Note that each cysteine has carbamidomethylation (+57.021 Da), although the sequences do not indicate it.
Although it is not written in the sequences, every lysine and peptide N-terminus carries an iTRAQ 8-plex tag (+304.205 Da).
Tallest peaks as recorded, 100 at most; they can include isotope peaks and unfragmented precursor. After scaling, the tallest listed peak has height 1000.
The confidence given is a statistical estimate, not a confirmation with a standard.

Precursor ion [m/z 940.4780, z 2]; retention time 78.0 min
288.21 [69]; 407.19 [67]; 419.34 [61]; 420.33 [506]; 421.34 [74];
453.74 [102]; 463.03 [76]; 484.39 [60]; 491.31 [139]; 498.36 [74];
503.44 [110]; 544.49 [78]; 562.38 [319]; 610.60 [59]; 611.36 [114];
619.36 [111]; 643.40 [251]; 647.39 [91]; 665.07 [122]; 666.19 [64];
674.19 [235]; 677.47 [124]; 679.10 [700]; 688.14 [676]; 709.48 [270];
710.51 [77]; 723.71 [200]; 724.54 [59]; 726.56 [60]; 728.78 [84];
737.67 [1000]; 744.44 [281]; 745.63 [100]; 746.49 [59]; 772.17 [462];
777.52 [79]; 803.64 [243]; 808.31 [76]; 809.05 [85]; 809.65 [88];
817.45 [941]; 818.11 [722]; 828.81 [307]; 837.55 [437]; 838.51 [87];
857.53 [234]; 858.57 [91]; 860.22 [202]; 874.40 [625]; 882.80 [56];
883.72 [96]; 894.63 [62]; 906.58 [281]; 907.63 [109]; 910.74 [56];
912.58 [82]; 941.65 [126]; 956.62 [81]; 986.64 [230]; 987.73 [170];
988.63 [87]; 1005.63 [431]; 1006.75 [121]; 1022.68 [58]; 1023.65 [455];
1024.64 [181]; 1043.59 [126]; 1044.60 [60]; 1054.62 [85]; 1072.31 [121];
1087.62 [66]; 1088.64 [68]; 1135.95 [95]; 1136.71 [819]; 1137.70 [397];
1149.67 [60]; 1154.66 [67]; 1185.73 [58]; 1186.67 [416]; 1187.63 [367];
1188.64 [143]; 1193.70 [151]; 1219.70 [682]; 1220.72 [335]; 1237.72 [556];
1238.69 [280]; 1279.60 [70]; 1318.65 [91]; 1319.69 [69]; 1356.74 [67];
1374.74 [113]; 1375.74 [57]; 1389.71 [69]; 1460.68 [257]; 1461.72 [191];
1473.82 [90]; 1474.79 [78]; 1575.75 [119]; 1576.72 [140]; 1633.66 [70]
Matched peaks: 407.19 [y3], 420.33 [b1], 421.34 [b1 13C], 491.31 [b2], 544.49 [b3-H2O], 562.38 [b3], 643.40 [y5], 688.14 [b10++], 709.48 [b4], 710.51 [b4 13C], 737.67 [b11++], 744.44 [y6], 745.63 [y6 13C], 817.45 [b12++], 837.55 [b5], 838.51 [b5 13C], 857.53 [y7], 858.57 [y7 13C], 906.58 [b6-H2O], 907.63 [b6-H2O 13C], 956.62 [y8], 1005.63 [b7-H2O], 1006.75 [b7-H2O 13C], 1023.65 [b7], 1024.64 [b7 13C], 1043.59 [y9], 1044.60 [y9 13C], 1136.71 [b8], 1137.70 [b8 13C], 1154.66 [y10-NH3], 1219.70 [b9-H2O], 1220.72 [b9-H2O 13C], 1237.72 [b9], 1238.69 [b9 13C], 1318.65 [y11], 1319.69 [y11 13C], 1356.74 [b10-H2O], 1374.74 [b10], 1375.74 [b10 13C], 1389.71 [y12], 1460.68 [y13], 1461.72 [y13 13C], 1473.82 [b11], 1474.79 [b11 13C]
Shortlist:
1. DAAFQSVLTHVCLD [99%]
Mods: only the fixed ones
Calculated mass: 1878.9453 Da
Error: -2.0 ppm
Explained intensity: 58%
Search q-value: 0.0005
Source protein: Outer mitochondrial transmembrane helix translocase (Atad1, Q505J9)
Position in protein: 348-361
Precursor neutral mass: 1878.941 Da

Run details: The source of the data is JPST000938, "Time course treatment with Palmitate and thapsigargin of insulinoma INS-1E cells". The analysed material came from Rattus rattus. Conditions of this sample: material: INS-1E insulinoma cells; strain: INS-1E. The digestion used trypsin. Mass spectrometer: LTQ Orbitrap Velos. Fragmentation method: CID. MS2 resolution: low (0.5 m/z tolerance).